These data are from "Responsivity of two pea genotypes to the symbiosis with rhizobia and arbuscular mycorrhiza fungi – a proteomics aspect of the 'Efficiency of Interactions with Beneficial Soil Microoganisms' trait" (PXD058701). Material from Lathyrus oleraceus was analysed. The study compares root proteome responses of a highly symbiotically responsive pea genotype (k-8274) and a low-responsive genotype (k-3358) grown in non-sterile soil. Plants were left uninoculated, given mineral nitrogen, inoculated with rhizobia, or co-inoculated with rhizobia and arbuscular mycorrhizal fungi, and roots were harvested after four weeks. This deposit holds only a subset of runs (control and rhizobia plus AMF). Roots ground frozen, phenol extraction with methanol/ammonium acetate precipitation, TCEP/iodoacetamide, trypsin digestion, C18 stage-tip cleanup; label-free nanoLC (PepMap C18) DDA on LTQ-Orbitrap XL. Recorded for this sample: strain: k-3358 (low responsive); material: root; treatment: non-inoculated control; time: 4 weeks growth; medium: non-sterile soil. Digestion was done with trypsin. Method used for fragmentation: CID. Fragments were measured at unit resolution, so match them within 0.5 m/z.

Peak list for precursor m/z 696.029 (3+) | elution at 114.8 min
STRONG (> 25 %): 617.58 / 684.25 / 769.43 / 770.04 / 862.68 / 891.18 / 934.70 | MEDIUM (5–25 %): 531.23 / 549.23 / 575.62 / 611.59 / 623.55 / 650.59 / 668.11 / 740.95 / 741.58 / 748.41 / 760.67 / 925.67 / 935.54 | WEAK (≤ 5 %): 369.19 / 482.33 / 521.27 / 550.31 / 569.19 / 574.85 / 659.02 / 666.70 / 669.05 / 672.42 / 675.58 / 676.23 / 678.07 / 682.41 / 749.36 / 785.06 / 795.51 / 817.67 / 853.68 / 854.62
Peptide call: AFSGWGTNEDLIISILGHR
Match confidence: 99%
Modified residues: none | Monoisotopic mass: 2085.0643 Da | Bonds covered: 9 of 18 | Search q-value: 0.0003 | Protein match: Annexin (KIW84_022274, A0A9D4YC37) | Position in protein: 23-41 | Order not shown by the fragments: A1-F2, T7-I12, S14-I15, G17-R19
Peak identities:
* 934.70 = y17^2+
* 769.43 = y14^2+
* 891.18 = y16^2+
* 862.68 = y15^2+
* 623.55 = y17^3+
* 549.23 = b5
* 760.67 = y14-H2O^2+
* 925.67 = y17-H2O^2+
* 740.95 = y13^2+
* 531.23 = b5-H2O
* 682.41 = y6
* 369.19 = y3
* 482.33 = y4
* 795.51 = y7
* 550.31 = b5 13C